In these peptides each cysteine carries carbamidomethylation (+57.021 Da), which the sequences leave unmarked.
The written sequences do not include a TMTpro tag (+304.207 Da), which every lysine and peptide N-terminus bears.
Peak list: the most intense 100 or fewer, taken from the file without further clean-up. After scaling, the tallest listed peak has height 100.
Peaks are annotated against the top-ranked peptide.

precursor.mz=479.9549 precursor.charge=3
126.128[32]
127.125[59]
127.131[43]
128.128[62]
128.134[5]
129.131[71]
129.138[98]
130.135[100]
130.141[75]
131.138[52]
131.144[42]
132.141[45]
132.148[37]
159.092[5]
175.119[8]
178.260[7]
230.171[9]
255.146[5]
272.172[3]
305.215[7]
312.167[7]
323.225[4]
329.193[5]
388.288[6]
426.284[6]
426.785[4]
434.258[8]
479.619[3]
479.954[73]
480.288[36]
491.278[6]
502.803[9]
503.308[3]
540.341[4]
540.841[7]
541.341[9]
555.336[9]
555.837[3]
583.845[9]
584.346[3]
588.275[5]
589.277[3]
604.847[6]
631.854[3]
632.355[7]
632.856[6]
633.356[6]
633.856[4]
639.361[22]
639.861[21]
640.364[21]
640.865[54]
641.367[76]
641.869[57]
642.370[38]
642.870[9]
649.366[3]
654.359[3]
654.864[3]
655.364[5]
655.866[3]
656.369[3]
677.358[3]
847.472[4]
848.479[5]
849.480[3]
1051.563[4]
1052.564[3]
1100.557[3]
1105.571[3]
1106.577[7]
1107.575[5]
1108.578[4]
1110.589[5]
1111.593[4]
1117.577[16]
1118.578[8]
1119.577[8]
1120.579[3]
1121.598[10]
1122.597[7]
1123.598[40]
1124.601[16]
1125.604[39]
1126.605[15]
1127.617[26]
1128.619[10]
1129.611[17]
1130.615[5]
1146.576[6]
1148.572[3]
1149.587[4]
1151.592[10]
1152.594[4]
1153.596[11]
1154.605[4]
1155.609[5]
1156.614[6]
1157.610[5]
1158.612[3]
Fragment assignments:
| m/z | ion |
|---|---|
| 175.119 | y1 |
| 272.172 | y2 |
| 329.193 | y3 |
| 502.803 | y6++ |
| 434.258 | b1 |
| 491.278 | b2 |
| 677.358 | b3 |
| 555.336 | b4++ |
| 583.845 | b5++ |
| 255.146 | y2-NH3 |
| 312.167 | y3-NH3 |
| 649.366 | a3 |
| 479.954 | prec+++ |
| 159.092 | Imm-W |
| 305.215 | tag ion |
| 126.128 | reporter |
| 127.125 | reporter |
| 127.131 | reporter |
| 128.128 | reporter |
| 128.134 | reporter |
| 129.131 | reporter |
| 129.138 | reporter |
| 130.135 | reporter |
| 130.141 | reporter |
| 131.138 | reporter |
| 131.144 | reporter |
| 132.141 | reporter |
| 132.148 | reporter |
| 480.288 | prec+++ iso1 |
| 503.308 | y6++ iso1 |
| 555.837 | b4++ iso1 |
| 584.346 | b5++ iso1 |
Proposed peptide: EGWKGPR
Confidence in the match: 90%
PTMs: only the fixed ones | Theoretical neutral mass: 1436.8385 Da | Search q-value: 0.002 | Protein's organism: Mus musculus | Observed mass: 1436.843 Da | Order taken from the database: none

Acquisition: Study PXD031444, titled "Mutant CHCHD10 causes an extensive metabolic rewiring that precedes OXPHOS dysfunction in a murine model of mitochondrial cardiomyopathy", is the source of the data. Organism of origin: Mus musculus. Sample conditions: material: heart. The protease here was trypsin. MS/MS on Orbitrap Fusion Lumos, fragmentation by HCD.